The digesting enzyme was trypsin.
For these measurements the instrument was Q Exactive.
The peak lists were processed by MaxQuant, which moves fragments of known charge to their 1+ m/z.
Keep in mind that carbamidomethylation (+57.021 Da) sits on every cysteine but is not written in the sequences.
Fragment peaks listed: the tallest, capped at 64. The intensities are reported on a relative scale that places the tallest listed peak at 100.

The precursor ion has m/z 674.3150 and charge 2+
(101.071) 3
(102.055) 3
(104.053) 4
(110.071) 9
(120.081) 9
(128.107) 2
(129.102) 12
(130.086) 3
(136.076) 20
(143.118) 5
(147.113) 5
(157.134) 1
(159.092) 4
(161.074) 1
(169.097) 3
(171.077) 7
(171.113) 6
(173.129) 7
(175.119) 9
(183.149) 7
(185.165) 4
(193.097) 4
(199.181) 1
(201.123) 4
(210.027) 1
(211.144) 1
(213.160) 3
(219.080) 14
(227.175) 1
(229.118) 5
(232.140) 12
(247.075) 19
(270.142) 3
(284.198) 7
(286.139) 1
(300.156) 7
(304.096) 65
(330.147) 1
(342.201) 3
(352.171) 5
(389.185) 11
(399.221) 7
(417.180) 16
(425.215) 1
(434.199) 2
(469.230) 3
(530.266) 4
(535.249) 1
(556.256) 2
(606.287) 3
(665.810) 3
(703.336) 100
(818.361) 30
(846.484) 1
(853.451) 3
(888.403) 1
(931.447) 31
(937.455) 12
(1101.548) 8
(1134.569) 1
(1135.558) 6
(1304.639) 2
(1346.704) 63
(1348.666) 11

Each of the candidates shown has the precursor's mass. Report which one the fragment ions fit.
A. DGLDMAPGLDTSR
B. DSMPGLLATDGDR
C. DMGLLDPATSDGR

C, i.e. DMGLLDPATSDGR.

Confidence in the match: 0.99
Peaks accounted for: 703.336 = y7, 304.096 = b3, 931.447 = y9, 818.361 = y8, 247.075 = b2, 417.180 = b4, 219.080 = a2, 232.140 = y2, 389.185 = a4, 175.119 = y1, 1101.548 = y11, 284.198 = int GLL, 399.221 = int GLLD, 171.113 = int GL, 143.118 = int GL-CO, 352.171 = y7++, 229.118 = int LD, 104.053 = M immonium, 201.123 = int LD-CO, 530.266 = b5, 169.097 = int PA, 342.201 = int LLD, 606.287 = y6, 270.142 = int PAT, 434.199 = y4, 227.175 = int LL, 199.181 = int LL-CO, 535.249 = y5